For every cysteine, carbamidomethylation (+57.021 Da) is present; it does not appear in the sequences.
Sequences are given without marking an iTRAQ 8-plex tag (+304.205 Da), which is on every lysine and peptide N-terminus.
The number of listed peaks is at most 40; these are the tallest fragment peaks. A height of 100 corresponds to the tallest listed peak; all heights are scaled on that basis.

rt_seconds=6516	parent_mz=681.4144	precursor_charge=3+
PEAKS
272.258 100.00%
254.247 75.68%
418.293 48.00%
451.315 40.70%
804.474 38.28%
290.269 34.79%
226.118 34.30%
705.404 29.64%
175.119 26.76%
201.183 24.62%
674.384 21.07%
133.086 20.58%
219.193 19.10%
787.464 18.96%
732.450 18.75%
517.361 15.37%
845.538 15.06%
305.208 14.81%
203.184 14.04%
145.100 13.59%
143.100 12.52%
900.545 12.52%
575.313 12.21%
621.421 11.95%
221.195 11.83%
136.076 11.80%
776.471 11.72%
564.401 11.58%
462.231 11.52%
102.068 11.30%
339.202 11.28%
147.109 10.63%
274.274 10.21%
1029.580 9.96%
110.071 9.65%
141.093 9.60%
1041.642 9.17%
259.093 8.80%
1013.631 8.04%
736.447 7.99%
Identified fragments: 175.119 y(1), 462.231 y(4), 575.313 y(5), 674.384 y(6), 787.464 y(7), 900.545 y(8), 1013.631 y(9), 418.293 b(1), 705.404 b(4), 804.474 b(5), 1029.580 b(7), 339.202 int PQL
Top hit: ITEGVPQLLIVLTADR
Confidence: 0.90
Modified residues: only the fixed ones | Formula: C85[13C]7H160N23[15N]O27 | Theoretical neutral mass: 2041.2090 Da | Precursor error: +6.1 ppm | Matched intensity: 30% | Bond coverage: 10 of 15 | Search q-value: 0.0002 | Protein: Collagen alpha-3(VI) chain (COL6A3, P12111) | Species: Homo sapiens

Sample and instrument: Sampled organism(s): Homo sapiens. Conditions of this sample: material: uterosacral ligament connective tissue. The enzyme used for digestion was trypsin. Note that the instrument was Q Exactive.